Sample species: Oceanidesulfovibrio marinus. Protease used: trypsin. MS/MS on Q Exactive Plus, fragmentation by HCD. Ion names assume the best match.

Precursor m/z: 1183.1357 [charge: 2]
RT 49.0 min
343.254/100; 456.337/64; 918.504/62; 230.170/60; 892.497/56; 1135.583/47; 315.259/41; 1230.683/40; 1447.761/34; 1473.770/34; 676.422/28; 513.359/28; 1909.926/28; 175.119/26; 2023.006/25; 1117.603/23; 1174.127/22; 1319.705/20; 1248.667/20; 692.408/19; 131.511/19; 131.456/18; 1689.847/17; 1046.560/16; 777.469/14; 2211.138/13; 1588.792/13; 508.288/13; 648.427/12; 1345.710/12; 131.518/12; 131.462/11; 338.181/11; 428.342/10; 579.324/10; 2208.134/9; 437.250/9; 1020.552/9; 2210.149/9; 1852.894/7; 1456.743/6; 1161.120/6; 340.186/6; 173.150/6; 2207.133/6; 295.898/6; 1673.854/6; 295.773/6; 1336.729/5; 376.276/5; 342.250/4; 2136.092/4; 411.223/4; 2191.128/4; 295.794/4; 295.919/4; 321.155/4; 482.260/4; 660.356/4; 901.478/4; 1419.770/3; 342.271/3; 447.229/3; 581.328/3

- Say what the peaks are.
  y1 +R 175.119 | y2 +Y 338.181 | y3 +V 437.250 | y4 +A 508.288 | y5 +A 579.324 | y6 +L 692.408 | y8 +PE 918.504 | y9 +Q 1046.560 | y10 +A 1117.603 | y11 +I 1230.683 | y12 +D 1345.710 | y13 +Q 1473.770 | y14 +D 1588.792 | y15 +T 1689.847 | y16 +Y 1852.894 | y17 +G 1909.926 | y18 +I 2023.006 | b1 +[TMT6plex]-I 343.254 | b2 +I 456.337 | b3 +G 513.359 | b4 +Y 676.422 | b5 +T 777.469 | b6 +D 892.497 | b7 +Q 1020.552 | b8 +D 1135.583 | b9 +I 1248.667 | b10 +A 1319.705 | b11 +Q 1447.761 | b13 +PE 1673.854 | b18 2191.128 | y2-17 321.155 | y8-17 901.478 | y13-17 1456.743 | a1 315.259 | a2 428.342 | a4 648.427 | a11 1419.770 | prec-18^2 1174.127 | PEL internal 340.186 | PELA internal 411.223 | PELAA internal 482.260 | PELAAV internal 581.328 | cleaved tag 230.170

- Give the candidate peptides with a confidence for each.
  [TMT6plex]-IIGYTDQDIAQPELAAVYR
P(correct): 0.99

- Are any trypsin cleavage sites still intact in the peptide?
  Missed cleavages: none.

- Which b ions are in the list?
  b1, b2, b3, b4, b5, b6, b7, b8, b9, b10, b11, b13 and b18.